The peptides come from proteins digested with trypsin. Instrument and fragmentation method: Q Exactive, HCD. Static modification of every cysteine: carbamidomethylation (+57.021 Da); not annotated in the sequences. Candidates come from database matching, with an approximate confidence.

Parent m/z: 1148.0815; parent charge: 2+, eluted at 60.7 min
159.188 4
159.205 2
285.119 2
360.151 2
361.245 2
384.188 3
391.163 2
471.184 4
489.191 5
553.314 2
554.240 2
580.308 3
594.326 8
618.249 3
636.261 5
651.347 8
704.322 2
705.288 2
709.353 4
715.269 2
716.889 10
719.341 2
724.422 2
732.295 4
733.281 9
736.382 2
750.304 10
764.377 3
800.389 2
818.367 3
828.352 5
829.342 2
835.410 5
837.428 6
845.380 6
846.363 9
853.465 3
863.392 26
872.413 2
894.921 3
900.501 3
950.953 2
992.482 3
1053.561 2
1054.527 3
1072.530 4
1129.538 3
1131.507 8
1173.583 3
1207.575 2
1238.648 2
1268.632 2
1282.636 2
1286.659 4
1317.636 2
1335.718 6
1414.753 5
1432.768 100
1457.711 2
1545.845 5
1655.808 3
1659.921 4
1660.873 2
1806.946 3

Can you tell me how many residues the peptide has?
Residues: 21.

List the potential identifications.
SGSQEFNIPPNATVEYTVTLK (confident)

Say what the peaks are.
1432.768: y13
863.392: b8
716.889: y13²⁺
750.304: b7
846.363: b8-NH3
733.281: b7-NH3
845.380: b8-H2O
1335.718: y12
489.191: b5
1545.845: y14
636.261: b6
1414.753: y13-H2O
732.295: b7-H2O
1659.921: y15
471.184: b5-H2O
618.249: b6-H2O
853.465: y7
580.308: internal PPNATV
1806.946: y16
384.188: internal PNAT
391.163: internal EFN
1238.648: y11
360.151: b4
724.422: y6
361.245: y3

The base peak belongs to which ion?
m/z 1432.768 = y13; the last 13 residues (PPNATVEYTVTLK), charge 1+.